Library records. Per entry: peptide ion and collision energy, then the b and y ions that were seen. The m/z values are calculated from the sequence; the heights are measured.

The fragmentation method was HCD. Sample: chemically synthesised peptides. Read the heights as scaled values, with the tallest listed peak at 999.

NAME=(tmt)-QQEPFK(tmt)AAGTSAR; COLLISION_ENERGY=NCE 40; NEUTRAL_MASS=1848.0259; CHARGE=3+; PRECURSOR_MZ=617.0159
# mz	INTENSITY	Ion
120.081	30	F immonium
175.119	999	y1+
246.156	110	y2+
317.169	10	y7++
333.188	80	y3+
358.229	789	b1+
434.236	50	y4+
486.287	639	b2+
491.257	180	y5+
495.798	100	y8++
562.294	270	y6+
569.333	50	y9++
608.858	390	b6++
615.330	959	b3+
617.859	799	y10++
633.331	410	y7+
644.377	250	b7++
679.895	160	b8++
682.380	130	y11++
708.406	190	b9++
712.383	60	b4+
746.409	230	y12++
758.930	100	b10++
802.446	210	b11++
837.964	320	b12++
859.451	190	b5+
990.589	80	y8+
1137.658	40	y9+
1234.711	310	y10+
1363.753	70	y11+
1491.812	50	y12+

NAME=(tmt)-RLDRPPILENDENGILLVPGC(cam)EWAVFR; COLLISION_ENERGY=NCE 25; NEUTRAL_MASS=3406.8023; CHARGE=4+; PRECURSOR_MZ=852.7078
# mz	INTENSITY	Ion
322.187	10	y2+
561.263	420	y9++
610.798	60	y10++
616.997	100	b14+++
654.692	260	b15+++
678.372	20	y5+
692.386	689	b16+++
730.081	519	b17+++
763.104	160	b18+++
774.938	20	b11++
839.460	10	b12++
924.992	170	b14++
981.534	280	b15++
1024.467	40	y8+
1029.548	10	b25+++
1038.076	340	b16++
1094.618	260	b17++
1121.520	999	y9+
1144.152	280	b18++
1220.588	80	y10+
1333.672	30	y11+
1446.756	20	y12+

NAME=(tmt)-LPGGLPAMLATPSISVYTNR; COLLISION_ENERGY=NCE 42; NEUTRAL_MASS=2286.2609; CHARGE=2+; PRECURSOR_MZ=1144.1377
# mz	INTENSITY	Ion
175.119	210	y1+
289.162	70	y2+
343.254	999	b1+
390.210	60	y3+
440.307	20	b2+
497.328	100	b3+
553.273	80	y4+
554.350	360	b4+
652.341	50	y5+
667.434	220	b5+
739.373	80	y6+
835.524	100	b7+
852.457	30	y7+
966.564	70	b8+
1036.542	230	y9+
1079.648	30	b9+
1137.590	70	y10+
1150.686	20	b10+
1208.627	80	y11+
1321.711	40	y12+
1452.752	30	y13+
1523.789	20	y14+
1620.841	70	y15+
1945.021	30	y19+

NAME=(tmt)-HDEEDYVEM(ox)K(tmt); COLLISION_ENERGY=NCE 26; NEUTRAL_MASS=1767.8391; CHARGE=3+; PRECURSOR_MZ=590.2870
# mz	INTENSITY	Ion
262.159	60	y2++
306.153	40	b3++
326.681	200	y3++
370.674	70	b4++
376.215	170	y4++
376.276	380	y1+
428.188	909	b5++
457.746	40	y5++
482.256	30	b2+
509.719	729	b6++
523.311	460	y2+
559.254	160	b7++
611.299	40	b3+
623.775	140	b8++
652.354	999	y3+
697.293	20	b9++
740.341	70	b4+
751.422	190	y4+
855.368	649	b5+
914.485	30	y5+
1018.432	679	b6+
1117.500	240	b7+
1246.542	50	b8+

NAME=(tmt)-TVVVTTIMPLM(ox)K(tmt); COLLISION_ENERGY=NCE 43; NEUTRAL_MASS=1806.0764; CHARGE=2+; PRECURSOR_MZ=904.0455
# mz	INTENSITY	Ion
331.218	829	b1+
376.276	330	y1+
430.286	999	b2+
523.311	30	y2+
529.355	879	b3+
628.423	370	b4+
729.471	200	b5+
733.448	50	y4+
830.518	160	b6+
864.488	10	y5+
943.603	60	b7+
1074.643	50	b8+

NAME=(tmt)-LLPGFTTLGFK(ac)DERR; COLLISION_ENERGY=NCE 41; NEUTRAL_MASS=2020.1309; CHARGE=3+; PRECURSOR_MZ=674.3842
# mz	INTENSITY	Ion
166.114	320	y2++
175.119	519	y1+
230.635	290	y3++
331.220	100	y2+
343.254	839	b1+
373.201	30	y5++
446.735	30	y6++
456.338	999	b2+
460.263	160	y3+
475.246	110	y7++
531.788	70	y8++
553.391	40	b3+
582.312	60	y9++
610.413	719	b4+
734.881	30	y12++
757.481	300	b5+
783.407	450	y13++
839.949	80	y14++
858.529	120	b6+
924.017	50	b14++
949.485	60	y7+
959.576	100	b7+
1062.569	30	y8+

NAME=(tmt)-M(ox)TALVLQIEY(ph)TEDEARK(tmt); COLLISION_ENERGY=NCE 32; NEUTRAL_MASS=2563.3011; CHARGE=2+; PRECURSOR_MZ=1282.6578
# mz	INTENSITY	Ion
376.276	539	y1+
377.206	210	b1+
478.253	130	b2+
549.290	300	b3+
603.414	500	y3+
662.374	519	b4+
732.457	999	y4+
761.443	629	b5+
847.484	280	y5+
874.527	340	b6+
951.974	100	y13++
1002.586	220	b7+
1077.574	190	y7+
1094.559	140	y16++
1320.603	230	y8+
1449.646	230	y9+
1562.730	210	y10+
1803.873	280	y12+
1902.941	160	y13+

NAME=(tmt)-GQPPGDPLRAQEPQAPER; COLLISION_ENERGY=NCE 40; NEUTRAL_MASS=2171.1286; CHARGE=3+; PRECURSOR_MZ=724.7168
# mz	INTENSITY	Ion
175.119	250	y1+
287.192	170	b1+
401.214	80	y3+
415.250	519	b2+
472.251	40	y4+
512.303	40	b3+
574.325	10	b9++
591.305	30	y10++
600.310	10	y5+
666.377	30	b5+
673.873	20	b11++
696.373	999	y12++
697.363	430	y6+
738.394	70	b12++
781.404	420	b6+
782.397	110	y14++
786.920	10	b13++
826.405	50	y7+
830.924	30	y15++
850.950	40	b14++
879.450	60	y16++
886.468	20	b15++
954.464	60	y8+
991.541	70	b8+
999.516	20	b17++
1025.501	150	y9+

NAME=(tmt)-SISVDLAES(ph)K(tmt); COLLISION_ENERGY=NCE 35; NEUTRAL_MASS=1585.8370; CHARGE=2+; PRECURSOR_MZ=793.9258
# mz	INTENSITY	Ion
317.202	509	b1+
376.276	909	y1+
430.286	360	b2+
517.318	340	b3+
616.387	160	b4+
731.414	999	b5+
844.498	310	b6+
915.535	220	b7+

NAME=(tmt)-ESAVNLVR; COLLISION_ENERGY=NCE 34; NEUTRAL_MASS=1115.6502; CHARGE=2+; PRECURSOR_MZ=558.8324
# mz	INTENSITY	Ion
175.119	999	y1+
274.187	40	y2+
359.213	190	b1+
387.271	20	y3+
446.245	50	b2+
501.314	20	y4+
517.282	120	b3+
600.383	20	y5+
616.350	90	b4+
671.420	20	y6+
730.393	200	b5+
758.452	90	y7+
843.477	150	b6+
942.546	30	b7+

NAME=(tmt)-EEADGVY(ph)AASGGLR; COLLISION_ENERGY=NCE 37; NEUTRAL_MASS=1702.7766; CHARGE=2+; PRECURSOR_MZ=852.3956
# mz	INTENSITY	Ion
175.119	370	y1+
288.203	50	y2+
345.224	50	y3+
359.213	320	b1+
402.246	100	y4+
488.255	400	b2+
489.278	130	y5+
559.292	210	b3+
560.315	100	y6+
674.319	999	b4+
731.341	90	b5+
830.409	200	b6+
874.382	50	y8+
973.450	50	y9+
1030.472	819	y10+
1073.439	40	b7+
1144.476	40	b8+
1145.499	160	y11+
1216.536	90	y12+
1529.672	40	b13+

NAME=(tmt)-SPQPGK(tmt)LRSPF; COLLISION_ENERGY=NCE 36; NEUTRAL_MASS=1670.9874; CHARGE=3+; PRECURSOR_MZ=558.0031
# mz	INTENSITY	Ion
166.086	70	y1+
263.139	310	y2+
317.202	509	b1+
350.171	90	y3+
414.255	30	b2+
488.811	20	y6++
506.272	50	y4+
517.321	30	y7++
527.326	260	b6++
542.314	410	b3+
565.848	470	y8++
583.869	180	b7++
619.356	70	y5+
629.877	70	y9++
661.919	30	b8++
678.404	999	y10++
1033.636	50	y7+
1130.688	410	y8+
1258.747	20	y9+
1355.800	40	y10+

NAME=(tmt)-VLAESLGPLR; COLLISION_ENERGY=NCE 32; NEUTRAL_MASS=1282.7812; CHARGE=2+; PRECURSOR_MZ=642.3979
# mz	INTENSITY	Ion
175.119	14	y1+
329.239	20	b1+
385.256	2	y3+
442.277	2	y4+
442.323	8	b2+
513.360	6	b3+
555.361	2	y5+
642.393	999	y6+
729.434	10	b5+
771.436	5	y7+
842.473	17	y8+
899.540	20	b7+
955.557	29	y9+
996.593	1	b8+
1109.677	6	b9+